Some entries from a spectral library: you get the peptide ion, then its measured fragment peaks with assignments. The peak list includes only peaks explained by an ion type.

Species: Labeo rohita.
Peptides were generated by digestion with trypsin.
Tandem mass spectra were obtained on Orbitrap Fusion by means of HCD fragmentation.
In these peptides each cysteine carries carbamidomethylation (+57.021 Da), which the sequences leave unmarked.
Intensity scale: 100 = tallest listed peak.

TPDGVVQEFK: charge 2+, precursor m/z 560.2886
921.459  82 (y8); 806.433  51 (y7); 650.345  49 (y5); 551.275  28 (y4); 534.254  10 (y4-NH3); 533.270  8 (y4-H2O)
509.759  100 (y9 2+); 470.217  15 (b5); 423.221  12 (y3); 405.207  8 (y3-H2O); 371.149  8 (b4); 369.174  14 (internal PDGV)
314.133  7 (b3); 294.179  36 (y2); 272.122  8 (internal DGV); 270.106  13 (internal PDG); 199.106  21 (b2); 171.111  36 (a2)
147.111  32 (y1); 130.085  15 (y1-NH3); 129.101  50 (y1-H2O); 120.080  32 (Imm-F); 102.054  25 (Imm-E)
Estimated confidence: very strong

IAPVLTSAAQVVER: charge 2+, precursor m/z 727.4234
1269.704  21 (y12); 1172.649  17 (y11); 1073.582  88 (y10); 960.503  100 (y9); 859.455  62 (y8); 772.426  27 (y7)
701.386  20 (y6); 635.358  30 (y12 2+); 630.353  8 (y5); 626.351  12 (y12-H2O 2+); 411.257  11 (internal PVLT); 403.228  6 (y3)
381.246  14 (b4); 310.210  33 (internal PVL); 282.178  12 (b3); 268.165  8 (internal APV); 215.137  7 (internal LT); 197.127  63 (internal PV)
187.143  8 (internal LT-CO); 185.127  11 (b2); 175.117  14 (y1); 169.132  60 (internal PV-CO); 169.096  7 (internal AP); 157.132  12 (a2)
102.054  6 (Imm-E); 101.070  6 (Imm-Q)
Estimated confidence: very strong